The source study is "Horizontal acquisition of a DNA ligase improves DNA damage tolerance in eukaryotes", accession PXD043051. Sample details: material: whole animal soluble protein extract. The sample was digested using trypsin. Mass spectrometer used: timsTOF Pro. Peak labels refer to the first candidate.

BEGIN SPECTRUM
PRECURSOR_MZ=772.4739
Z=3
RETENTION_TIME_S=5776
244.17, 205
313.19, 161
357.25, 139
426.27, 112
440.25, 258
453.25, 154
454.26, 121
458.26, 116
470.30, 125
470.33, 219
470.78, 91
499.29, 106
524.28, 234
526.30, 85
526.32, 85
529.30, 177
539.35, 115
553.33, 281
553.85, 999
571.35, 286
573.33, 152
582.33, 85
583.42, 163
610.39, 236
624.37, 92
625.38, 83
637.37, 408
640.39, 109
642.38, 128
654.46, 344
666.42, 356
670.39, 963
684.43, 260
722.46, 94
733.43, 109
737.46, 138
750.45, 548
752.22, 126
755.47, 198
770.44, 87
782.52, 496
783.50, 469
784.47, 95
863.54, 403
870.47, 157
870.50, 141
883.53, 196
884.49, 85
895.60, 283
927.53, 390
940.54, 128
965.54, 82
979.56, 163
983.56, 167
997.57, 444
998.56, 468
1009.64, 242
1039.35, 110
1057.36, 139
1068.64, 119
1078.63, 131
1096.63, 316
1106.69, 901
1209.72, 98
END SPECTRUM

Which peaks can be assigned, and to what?
y2 +PK 244.17, y3 +L 357.25, y4 +L 470.33, y5 +I 583.42, y6 +A 654.46, y7 +Q 782.52, y8 +I 895.60, y9 +N 1009.64, y10 +P 1106.69, y10 2+ 553.85, y11 2+ +L 610.39, b5 470.30, b6 +T 571.35, b7 +I 684.43, b8 +A 755.47, b9 +Q 883.53, b10 +G 940.54, b11 +G 997.57, b12 +V 1096.63, b13 +L 1209.72, b6-H2O 553.33, b7-H2O 666.42, b8-H2O 737.46, b11-H2O 979.56, b12-H2O 1078.63, a12 1068.64, internal IAQ 313.19, internal IQAI 426.27, internal PNIQ 453.25, internal PNIQA 524.28, internal PNIQAI 637.37, b11 iso1 998.56

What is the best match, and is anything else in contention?
LLSGVTIAQGGVLPNIQAILLPK
Posterior probability: 0.99
Other possibilities: none found

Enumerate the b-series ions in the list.
b5, b6, b7, b8, b9, b10, b11, b12 and b13.

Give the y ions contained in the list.
y2, y3, y4, y5, y6, y7, y8, y9, y10 and y11.

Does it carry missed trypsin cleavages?
No.

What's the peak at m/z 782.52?
At m/z 782.52 the ion is y7, which denotes the last 7 residues (QAILLPK), charge 1+.